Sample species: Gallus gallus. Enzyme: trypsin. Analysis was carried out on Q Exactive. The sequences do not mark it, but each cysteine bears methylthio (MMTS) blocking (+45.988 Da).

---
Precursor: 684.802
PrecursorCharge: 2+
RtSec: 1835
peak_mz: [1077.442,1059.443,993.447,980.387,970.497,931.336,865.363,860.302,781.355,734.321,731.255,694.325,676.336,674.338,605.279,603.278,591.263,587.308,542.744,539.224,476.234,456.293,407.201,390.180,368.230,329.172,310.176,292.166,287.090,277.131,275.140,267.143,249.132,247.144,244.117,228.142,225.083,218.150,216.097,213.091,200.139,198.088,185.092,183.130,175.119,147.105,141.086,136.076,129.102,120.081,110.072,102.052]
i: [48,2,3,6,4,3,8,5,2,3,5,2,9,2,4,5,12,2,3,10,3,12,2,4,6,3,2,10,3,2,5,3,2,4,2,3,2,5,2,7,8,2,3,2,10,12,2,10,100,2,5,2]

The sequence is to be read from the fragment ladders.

Precursor record: m/z 684.802 | charge 2+ | neutral mass 1367.589 Da.

The y ladder begins at 19.018 (water plus a proton) and is read from the C-terminus:
y2 218.150: +199.132 = possibly A + K
y4 476.234: +258.084 = perhaps E + E
y5 605.279: +129.045 = E
y6 734.321: +129.042 = E
y7 865.363: +131.042 = M
y8 980.387: +115.024 = D
y9 1077.442: +97.055 = P
Step from the last y ion to MH+: 291.15 = possibly K + Y

These steps get as far as [291.15 Da]PDMEE[258.084 Da][199.132 Da], leaving the gaps open.

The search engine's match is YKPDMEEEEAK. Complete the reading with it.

291.15: YK, 291.158 by calculation
258.084: EE, 258.085 by calculation
199.132: AK, 199.132 by calculation
Whole peptide: calculated 1367.591 Da, measured 1367.589.

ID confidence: 0.99
Annotated peaks: y2 (218.150) | y4 (476.234) | y5 (605.279) | y6 (734.321) | y7 (865.363) | y8 (980.387) | y9 (1077.442) | y9(2+) (539.224) | b2 (292.166) | y1-H2O (129.102) | y2-H2O (200.139) | b2-NH3 (275.140) | int. PDMEEE (731.255) | Imm-Y (136.076)